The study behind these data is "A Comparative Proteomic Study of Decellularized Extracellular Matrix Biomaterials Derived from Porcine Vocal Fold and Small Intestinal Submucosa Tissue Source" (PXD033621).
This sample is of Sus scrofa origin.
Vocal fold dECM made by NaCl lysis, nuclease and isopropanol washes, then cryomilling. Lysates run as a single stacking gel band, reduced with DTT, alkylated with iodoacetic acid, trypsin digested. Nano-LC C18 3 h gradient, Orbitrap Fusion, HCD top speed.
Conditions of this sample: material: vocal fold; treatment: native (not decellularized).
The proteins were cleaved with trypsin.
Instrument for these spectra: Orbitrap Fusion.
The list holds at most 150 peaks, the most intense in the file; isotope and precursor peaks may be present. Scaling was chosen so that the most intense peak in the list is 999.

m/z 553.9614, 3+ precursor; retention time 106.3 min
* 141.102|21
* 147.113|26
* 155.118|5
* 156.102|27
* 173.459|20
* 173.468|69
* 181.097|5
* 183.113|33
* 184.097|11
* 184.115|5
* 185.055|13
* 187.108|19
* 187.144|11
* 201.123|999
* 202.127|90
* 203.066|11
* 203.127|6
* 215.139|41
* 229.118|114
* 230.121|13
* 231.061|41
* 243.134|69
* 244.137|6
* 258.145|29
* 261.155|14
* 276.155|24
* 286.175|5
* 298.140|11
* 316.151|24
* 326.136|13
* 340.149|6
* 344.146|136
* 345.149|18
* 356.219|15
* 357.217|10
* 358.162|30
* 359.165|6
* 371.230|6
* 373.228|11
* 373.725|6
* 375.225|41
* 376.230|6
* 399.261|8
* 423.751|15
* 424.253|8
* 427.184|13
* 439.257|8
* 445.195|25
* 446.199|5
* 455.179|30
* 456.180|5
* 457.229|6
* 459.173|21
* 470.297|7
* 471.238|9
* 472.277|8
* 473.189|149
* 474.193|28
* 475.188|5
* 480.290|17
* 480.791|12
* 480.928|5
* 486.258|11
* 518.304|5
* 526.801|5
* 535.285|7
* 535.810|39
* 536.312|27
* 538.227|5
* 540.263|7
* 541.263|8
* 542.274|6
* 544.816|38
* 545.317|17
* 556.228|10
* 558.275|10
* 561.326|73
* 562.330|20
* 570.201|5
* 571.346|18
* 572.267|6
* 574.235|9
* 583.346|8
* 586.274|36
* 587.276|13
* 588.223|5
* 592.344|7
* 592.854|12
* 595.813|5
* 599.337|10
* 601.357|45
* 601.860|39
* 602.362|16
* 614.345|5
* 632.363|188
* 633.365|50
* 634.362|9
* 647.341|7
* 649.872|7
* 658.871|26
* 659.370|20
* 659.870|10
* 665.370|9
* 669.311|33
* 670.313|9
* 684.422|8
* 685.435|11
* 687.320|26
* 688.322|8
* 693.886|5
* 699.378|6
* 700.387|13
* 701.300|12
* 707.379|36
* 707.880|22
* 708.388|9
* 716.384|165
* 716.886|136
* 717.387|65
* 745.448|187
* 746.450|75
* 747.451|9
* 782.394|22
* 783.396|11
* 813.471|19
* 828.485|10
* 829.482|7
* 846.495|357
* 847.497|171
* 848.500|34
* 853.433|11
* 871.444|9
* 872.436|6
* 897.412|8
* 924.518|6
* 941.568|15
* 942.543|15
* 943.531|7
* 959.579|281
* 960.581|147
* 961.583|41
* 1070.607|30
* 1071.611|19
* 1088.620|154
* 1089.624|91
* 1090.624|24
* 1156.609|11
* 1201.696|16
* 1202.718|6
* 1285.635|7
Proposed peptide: DIDDLELTLAK[+58.0055]VEK [favoured, 75%]; other [outside chance, 25%]
Fragment ions:
  201.12 a(2)
  846.50 y(7)
  959.58 y(8)
  632.36 y(5)
  745.45 y(6)
  847.50 y(7) iso1
  716.38 y(12) 2+
  1088.62 y(9)
  473.19 int(DDLE)
  960.58 y(8) iso1
  716.89 y(12) 2+ iso1
  344.15 b(3)
  229.12 b(2)
  1089.62 y(9) iso1
  202.13 a(2) iso1
  746.45 y(6) iso1
  561.33 y(4)
  243.13 int(LE)
  717.39 y(12) 2+ iso2
  633.37 y(5) iso1
  601.36 y(10) 2+
  231.06 int(DD)
  215.14 int(LT)
  375.23 y(3)
  961.58 y(8) iso2
  535.81 y(9)-H2O 2+
  601.86 y(10) 2+ iso1
  544.82 y(9) 2+
  707.38 y(12)-H2O 2+
  848.50 y(7) iso2
  358.16 int(DLE)
  1070.61 y(9)-H2O
  258.15 y(2)-H2O
  474.19 int(DDLE) iso1
  536.31 y(9)-H2O 2+ iso1
  658.87 y(11) 2+
  147.11 y(1)
  1090.62 y(9) iso2
  316.15 a(3)
  276.16 y(2)
  707.88 y(12)-H2O 2+ iso1
  459.17 b(4)
  659.37 y(11) 2+ iso1
  562.33 y(4) iso1
  1071.61 y(9)-H2O iso1
  345.15 b(3) iso1
  545.32 y(9) 2+ iso1
  480.29 y(8) 2+
  602.36 y(10) 2+ iso2
  1201.70 y(10)
  423.75 y(7) 2+
  356.22 int(LEL)
  941.57 y(8)-H2O
  326.14 b(3)-H2O
  230.12 b(2) iso1
  701.30 b(6)
  480.79 y(8) 2+ iso1
  187.14 int(LT-CO)
  486.26 int(AK[+58.0055]VE)
  203.07 int(DD-CO)
  373.23 y(6) 2+
  659.87 y(11) 2+ iso2
  357.22 y(3)-H2O
  828.49 y(7)-H2O
  708.39 y(12)-H2O 2+ iso2
  747.45 y(6) iso2
  634.36 y(5) iso2
  424.25 y(7) 2+ iso1
  472.28 int(TLAK[+58.0055])
  399.26 int(LTLA)
  649.87 y(11)-H2O 2+
  470.30 int(LAK[+58.0055]V)
  829.48 y(7)-H2O iso1
  371.23 int(LAK[+58.0055])
  376.23 y(3) iso1
  244.14 int(LE) iso1
  457.23 int(IDDL)
  340.15 int(DLE-H2O)
  359.17 int(DLE) iso1
  286.18 int(K[+58.0055]V)